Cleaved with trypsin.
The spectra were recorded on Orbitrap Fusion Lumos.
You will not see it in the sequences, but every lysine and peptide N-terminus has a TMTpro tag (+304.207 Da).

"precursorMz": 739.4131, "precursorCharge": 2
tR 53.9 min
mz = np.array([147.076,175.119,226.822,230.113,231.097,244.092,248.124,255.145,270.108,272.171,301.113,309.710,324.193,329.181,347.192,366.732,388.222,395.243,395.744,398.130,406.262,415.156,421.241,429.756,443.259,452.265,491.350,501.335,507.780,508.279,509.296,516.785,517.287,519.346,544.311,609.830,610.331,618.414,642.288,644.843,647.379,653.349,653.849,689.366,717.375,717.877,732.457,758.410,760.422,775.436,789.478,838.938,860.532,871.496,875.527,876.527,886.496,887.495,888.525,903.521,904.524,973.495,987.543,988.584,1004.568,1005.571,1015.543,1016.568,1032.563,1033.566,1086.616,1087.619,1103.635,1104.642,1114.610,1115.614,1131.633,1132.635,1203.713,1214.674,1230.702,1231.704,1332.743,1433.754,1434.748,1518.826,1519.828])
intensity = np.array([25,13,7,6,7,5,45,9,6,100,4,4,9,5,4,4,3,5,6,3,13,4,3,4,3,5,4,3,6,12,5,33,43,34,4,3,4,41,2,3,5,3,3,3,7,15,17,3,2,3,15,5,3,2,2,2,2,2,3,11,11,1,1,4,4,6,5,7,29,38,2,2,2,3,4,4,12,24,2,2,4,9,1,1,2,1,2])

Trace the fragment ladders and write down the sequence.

The neutral mass is 1476.812 Da for the 2+ precursor at m/z 739.4131.

The y-ion series, read from the C-terminus, with a start of 19.018 (water plus a proton):
y1 147.076: +128.058 = Q
y2 248.124: +101.048 = T
y3 347.192: +99.068 = V
Going from the last y ion to the whole peptide (MH+): 1130.63 = a stretch that the mass alone does not identify

The b series is read from the N-terminus and starts from a proton (1.007):
b1 406.262: +405.255 = T with the terminal +304.21
b2 519.346: +113.084 = L/I
b3 618.414: +99.068 = V
b4 732.457: +114.043 = N
b5 789.478: +57.021 = G
b6 903.521: +114.043 = N
b7 1032.563: +129.042 = E
b8 1131.633: +99.070 = V
b9 1230.702: +99.069 = V
From the last b ion to the whole peptide (MH+, less water): 229.11 = possibly Q + T (order not shown)

Matched peptide: TIVNGNEVVTQ. Calculated mass: 1476.811 Da. Note that the steps do not separate L from I.

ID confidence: 0.99
Peak annotations:
147.076,y1
248.124,y2
347.192,y3
406.262,b1
519.346,b2
618.414,b3
732.457,b4
789.478,b5
903.521,b6
1032.563,b7
1131.633,b8
1230.702,b9
230.113,y2-18
231.097,y2-17
329.181,y3-18
501.335,b2-18
886.496,b6-17
1015.543,b7-17
1114.610,b8-17
491.350,a2
875.527,a6
1004.568,a7
1103.635,a8
301.113,internal-GNE
415.156,internal-NGNE
876.527,a6 M+1
904.524,b6 M+1
1033.566,b7 M+1
1115.614,b8-17 M+1